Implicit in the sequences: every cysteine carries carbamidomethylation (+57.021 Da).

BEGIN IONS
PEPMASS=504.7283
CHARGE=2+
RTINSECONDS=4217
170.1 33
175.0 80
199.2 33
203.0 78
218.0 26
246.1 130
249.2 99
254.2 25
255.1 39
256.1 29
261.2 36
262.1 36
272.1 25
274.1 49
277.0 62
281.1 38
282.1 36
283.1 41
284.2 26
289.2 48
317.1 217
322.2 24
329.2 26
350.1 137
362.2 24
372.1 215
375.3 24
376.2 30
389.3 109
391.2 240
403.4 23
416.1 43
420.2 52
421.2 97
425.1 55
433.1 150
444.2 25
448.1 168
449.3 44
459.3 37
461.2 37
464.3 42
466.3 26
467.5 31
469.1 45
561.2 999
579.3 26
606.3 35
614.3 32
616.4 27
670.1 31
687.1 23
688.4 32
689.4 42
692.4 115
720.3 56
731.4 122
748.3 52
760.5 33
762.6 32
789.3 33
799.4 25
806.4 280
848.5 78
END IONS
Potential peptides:
  AMNMPAMSR - high, 99%
Modifications: none | Elemental formula: C39H69N13O12S3 | Precursor error: +6.9 ppm | Matched intensity: 43% | Bonds covered: 5 of 8 | Neutral mass: 1007.442 Da | Residues whose order the peaks leave open: A1-M2, A6-M7, S8-R9
Peak annotations: b2 (203.0); y2 (262.1); a3 (289.2); b3 (317.1); a4 (420.2); b4 (448.1); b4 iso1 (449.3); y4 (464.3); y5 (561.2); y6 (692.4); y7-NH3 (789.3); y7 (806.4)

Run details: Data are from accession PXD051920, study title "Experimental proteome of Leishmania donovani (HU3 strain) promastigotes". The sample was sourced from Leishmania donovani. Conditions of this sample: strain: HU3; material: promastigote cells; time: mid-logarithmic growth phase; medium: RPMI with 10% fetal bovine serum and hemin. Digestion of the proteins employed trypsin. MS instrument: LTQ Orbitrap Velos. MS2 resolution: low (0.5 m/z tolerance).